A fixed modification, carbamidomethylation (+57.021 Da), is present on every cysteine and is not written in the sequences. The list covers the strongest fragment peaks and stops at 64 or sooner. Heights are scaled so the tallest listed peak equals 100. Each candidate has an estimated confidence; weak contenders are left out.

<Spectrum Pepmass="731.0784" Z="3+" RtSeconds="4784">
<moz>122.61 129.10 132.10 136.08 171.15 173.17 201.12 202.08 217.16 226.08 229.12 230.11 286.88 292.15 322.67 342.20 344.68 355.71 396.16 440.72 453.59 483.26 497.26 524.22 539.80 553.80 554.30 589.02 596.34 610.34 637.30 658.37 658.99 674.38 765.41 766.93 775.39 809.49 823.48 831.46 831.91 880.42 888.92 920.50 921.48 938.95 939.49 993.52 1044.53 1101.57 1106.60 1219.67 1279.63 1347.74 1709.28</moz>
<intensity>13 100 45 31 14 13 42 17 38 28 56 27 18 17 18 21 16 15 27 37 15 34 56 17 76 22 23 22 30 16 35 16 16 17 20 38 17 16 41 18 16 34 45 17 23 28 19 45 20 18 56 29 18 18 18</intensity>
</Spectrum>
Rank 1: SNGHQLKDLILQKGITQNAL, near certain
Chemical formula: C95H163N29O30 | Theoretical neutral mass: 2190.2121 Da | Precursor error: +0.6 ppm | Explained intensity: 40% | Cleavages seen: 13 of 19 | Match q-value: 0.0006 | Termini: one end was not made by the enzyme
Peak assignments: 132.10 is y1, 202.08 is b2, 396.16 is b4, 524.22 is b5, 637.30 is b6, 765.41 is b7, 880.42 is b8, 440.72 is b8++, 993.52 is b9, 497.26 is b9++, 1106.60 is b10, 553.80 is b10++, 1219.67 is b11, 610.34 is b11++, 1347.74 is b12, 674.38 is b12++, 766.93 is b14++, 823.48 is b15++, 342.20 is internal DLI, 554.30 is b10++ 13C

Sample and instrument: The digest was prepared with Asp-N. Mass spectrometer Orbitrap Exploris 480, fragmentation HCD.